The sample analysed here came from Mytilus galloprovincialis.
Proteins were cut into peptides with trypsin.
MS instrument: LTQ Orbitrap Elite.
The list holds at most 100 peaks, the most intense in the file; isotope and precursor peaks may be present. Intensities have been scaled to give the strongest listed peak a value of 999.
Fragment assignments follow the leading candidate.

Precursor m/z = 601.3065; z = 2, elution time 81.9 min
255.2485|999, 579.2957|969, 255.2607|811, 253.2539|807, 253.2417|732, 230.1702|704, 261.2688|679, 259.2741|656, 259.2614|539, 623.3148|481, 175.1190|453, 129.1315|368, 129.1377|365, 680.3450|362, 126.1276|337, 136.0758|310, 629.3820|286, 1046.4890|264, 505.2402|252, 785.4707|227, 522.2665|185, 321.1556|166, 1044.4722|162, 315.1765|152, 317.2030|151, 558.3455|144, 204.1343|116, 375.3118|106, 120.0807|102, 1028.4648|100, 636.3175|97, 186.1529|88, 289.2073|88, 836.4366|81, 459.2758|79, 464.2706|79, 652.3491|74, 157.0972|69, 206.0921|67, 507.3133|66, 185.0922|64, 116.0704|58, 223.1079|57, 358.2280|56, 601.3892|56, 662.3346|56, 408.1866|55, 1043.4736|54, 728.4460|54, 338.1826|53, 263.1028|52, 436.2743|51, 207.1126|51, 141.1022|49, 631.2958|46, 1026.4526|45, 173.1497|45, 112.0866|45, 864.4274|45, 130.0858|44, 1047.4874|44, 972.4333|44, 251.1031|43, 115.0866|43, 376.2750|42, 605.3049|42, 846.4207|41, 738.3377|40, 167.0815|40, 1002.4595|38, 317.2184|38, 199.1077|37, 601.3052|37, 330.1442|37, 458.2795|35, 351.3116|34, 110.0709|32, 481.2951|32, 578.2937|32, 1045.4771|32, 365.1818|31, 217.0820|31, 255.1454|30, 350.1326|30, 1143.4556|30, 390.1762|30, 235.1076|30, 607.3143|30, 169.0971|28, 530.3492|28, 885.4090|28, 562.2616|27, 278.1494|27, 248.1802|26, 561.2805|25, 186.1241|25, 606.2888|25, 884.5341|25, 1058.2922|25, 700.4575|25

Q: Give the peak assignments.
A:
mz,ion
175.1190,y1+ +R
338.1826,y2+ +Y
522.2665,y4+ +PS
623.3148,y5+ +T
738.3377,y6+ +D
885.4090,y7+ +F
317.2030,b1+ +[TMT6plex]-S
464.2706,b2+ +F
579.2957,b3+ +D
680.3450,b4+ +T
864.4274,b6+ +PS
321.1556,y2-NH3+
408.1866,y3-NH3+
505.2402,y4-NH3+
605.3049,y5-H2O+
606.2888,y5-NH3+
662.3346,b4-H2O+
846.4207,b6-H2O+
289.2073,a1+
436.2743,a2+
652.3491,a4+
836.4366,a6+
601.3052,precursor++
112.0866,imm. R-NH3
120.0807,imm. F
136.0758,imm. Y
230.1702,intact tag
126.1276,reporter ion
129.1315,reporter ion
129.1377,reporter ion

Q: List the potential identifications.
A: [TMT6plex]-SFDTPSYR [99%]